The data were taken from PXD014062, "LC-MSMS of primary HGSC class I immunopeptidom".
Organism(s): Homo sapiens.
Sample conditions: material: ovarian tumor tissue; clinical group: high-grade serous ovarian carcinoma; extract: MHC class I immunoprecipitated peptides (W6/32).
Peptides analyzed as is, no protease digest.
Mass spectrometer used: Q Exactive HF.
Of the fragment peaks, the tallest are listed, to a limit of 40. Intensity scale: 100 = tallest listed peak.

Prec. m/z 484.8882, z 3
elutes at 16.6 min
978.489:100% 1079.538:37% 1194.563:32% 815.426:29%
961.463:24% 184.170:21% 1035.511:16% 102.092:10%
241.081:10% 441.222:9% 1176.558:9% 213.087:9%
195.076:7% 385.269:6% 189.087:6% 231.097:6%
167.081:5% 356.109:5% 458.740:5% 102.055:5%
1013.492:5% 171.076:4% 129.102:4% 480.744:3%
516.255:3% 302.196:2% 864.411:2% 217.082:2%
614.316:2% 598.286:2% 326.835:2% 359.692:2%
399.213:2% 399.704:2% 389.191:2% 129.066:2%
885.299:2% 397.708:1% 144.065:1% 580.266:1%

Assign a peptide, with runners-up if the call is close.
EEDTPSYHRRY (secure)

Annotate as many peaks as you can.
102.055 a1+, 189.087 int(DT-CO), 217.082 int(DT), 231.097 a2+, 241.081 b2-H2O+, 356.109 b3-H2O+, 389.191 y5-NH3++, 397.708 y5++, 441.222 y6++, 480.744 y7-H2O++, 614.316 y4-NH3+, 864.411 y6-NH3+, 961.463 y7-NH3+, 978.489 y7+, 1079.538 y8+, 1176.558 y9-H2O+, 1194.563 y9+

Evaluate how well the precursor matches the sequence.
Referenced to the computed m/z of 484.8883, the error is -0.1 ppm.

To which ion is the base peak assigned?
You are looking at y7+ at m/z 978.489, which corresponds to the last 7 residues (PSYHRRY), charge 1+.

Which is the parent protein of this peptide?
Protein EFR3 homolog A (EFR3A, Q14156), residues 130 to 140.

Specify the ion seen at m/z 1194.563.
Ion: y9+. m/z: 1194.563. Corresponds to the last 9 residues (DTPSYHRRY), charge 1+.